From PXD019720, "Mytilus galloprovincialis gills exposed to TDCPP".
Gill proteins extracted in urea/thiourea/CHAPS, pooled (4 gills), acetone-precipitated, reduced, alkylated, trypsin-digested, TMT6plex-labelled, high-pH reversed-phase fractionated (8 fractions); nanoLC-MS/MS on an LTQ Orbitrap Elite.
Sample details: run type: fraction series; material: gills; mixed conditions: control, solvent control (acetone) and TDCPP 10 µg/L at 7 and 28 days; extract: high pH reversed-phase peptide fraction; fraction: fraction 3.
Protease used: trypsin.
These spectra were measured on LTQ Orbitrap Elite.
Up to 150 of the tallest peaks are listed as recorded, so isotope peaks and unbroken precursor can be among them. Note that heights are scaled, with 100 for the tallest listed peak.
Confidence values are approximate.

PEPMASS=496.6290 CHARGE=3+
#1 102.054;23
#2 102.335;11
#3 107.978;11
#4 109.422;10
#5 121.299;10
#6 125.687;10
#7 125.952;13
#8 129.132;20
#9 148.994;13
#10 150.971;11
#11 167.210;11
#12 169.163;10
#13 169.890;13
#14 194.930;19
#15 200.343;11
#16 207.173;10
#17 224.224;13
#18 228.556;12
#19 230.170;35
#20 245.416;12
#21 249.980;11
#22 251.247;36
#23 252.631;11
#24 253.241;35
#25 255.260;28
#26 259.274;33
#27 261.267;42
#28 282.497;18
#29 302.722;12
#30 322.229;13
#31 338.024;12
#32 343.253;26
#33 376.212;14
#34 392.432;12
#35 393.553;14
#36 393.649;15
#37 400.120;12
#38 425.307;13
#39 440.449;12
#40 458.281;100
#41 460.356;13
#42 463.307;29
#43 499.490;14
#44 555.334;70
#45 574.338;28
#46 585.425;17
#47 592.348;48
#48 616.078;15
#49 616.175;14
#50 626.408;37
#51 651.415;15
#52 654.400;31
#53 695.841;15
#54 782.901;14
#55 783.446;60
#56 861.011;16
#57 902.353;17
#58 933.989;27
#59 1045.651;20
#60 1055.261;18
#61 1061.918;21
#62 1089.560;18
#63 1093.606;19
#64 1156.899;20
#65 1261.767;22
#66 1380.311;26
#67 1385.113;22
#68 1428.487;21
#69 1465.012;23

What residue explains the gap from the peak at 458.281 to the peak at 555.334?
The distance between the peaks is 97.053, which fits the residue mass of proline (P), 97.053.

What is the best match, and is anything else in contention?
* (+229.16)-LDPVELESK(+229.16) (confidence 99%)

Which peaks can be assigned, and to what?
102.054 = imm(E); 129.132 = reporter; 230.170 = cleaved tag; 343.253 = b1; 458.281 = b2; 463.307 = y2; 555.334 = b3; 574.338 = y3-H2O; 592.348 = y3; 626.408 = a4; 654.400 = b4; 783.446 = b5

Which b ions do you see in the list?
b1, b2, b3, b4 and b5.

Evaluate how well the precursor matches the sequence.
Against the calculated m/z of 496.6289, the error is +0.2 ppm.

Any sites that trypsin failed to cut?
No, none.